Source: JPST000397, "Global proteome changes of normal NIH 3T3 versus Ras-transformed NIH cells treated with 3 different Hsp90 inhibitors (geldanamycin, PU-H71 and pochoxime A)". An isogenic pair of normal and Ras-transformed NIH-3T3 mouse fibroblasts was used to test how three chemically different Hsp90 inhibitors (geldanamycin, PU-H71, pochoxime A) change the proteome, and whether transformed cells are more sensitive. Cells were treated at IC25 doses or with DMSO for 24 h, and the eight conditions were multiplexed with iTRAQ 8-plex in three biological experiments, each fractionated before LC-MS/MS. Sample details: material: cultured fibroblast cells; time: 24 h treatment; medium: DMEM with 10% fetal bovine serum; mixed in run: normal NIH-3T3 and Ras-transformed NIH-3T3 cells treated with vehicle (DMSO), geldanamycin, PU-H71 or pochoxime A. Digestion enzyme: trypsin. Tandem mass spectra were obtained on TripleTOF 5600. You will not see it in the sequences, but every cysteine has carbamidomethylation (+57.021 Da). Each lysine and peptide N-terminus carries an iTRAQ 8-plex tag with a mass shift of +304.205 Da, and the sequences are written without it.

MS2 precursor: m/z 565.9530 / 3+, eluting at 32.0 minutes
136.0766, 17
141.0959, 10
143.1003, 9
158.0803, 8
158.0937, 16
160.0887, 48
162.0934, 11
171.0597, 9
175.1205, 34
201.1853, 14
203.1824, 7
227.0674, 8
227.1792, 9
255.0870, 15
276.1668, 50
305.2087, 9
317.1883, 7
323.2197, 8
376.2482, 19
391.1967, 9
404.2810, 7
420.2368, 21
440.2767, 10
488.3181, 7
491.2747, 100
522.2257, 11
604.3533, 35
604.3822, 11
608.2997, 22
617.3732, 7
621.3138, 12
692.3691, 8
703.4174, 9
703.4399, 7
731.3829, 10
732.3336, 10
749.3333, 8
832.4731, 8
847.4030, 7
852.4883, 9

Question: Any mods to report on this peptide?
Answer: No modification to report.

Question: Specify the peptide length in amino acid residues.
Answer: 12 residues.

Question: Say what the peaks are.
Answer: [(175.1205, "y1"), (488.3181, "y4"), (617.3732, "y5"), (847.4030, "y7"), (420.2368, "b1"), (608.2997, "b3"), (158.0937, "y1-NH3")]

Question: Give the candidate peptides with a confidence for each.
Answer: DMGIQDDELSLR (0.99)

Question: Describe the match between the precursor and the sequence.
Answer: Referenced to the computed m/z of 565.9557, the error is -4.7 ppm.

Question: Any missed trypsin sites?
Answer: None were missed.